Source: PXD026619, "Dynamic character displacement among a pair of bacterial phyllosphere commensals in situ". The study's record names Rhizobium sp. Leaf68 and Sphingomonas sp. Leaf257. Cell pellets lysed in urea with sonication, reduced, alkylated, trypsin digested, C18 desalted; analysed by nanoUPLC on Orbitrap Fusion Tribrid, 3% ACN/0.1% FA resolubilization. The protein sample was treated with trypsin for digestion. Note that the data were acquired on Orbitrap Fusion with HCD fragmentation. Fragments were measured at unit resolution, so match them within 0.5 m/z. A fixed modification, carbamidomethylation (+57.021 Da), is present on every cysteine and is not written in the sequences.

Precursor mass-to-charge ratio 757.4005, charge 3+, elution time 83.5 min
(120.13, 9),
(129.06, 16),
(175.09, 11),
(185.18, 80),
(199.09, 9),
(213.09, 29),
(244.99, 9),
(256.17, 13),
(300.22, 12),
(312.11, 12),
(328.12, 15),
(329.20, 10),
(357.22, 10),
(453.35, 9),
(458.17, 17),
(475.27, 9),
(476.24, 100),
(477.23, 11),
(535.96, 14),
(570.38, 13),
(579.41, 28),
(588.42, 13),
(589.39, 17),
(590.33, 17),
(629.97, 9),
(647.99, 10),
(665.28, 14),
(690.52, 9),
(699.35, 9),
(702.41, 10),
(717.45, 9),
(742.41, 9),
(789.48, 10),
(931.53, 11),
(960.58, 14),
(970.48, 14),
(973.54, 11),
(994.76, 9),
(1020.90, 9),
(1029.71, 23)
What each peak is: {"476.24": "y4", "589.39": "y5", "702.41": "y6", "960.58": "y9", "665.28": "y12(2+)", "1029.71": "y18(2+)", "213.09": "b2", "699.35": "b12(2+)", "129.06": "y1-H2O", "458.17": "y4-H2O", "690.52": "b12-H2O(2+)", "185.18": "a2", "256.17": "a3", "477.23": "y4 isotope"}
Likeliest peptide: VLADLYHEQIQSGNLIPTMK (0.90)
Theoretical neutral mass: 2269.1777 Da
Mass error: +0.9 ppm
Share of listed intensity explained: 55%
Bonds covered: 7 of 19
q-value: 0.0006
Residues whose order the peaks leave open: V1-L2, A3-E8, Q9-Q11, G13-N14, P17-K20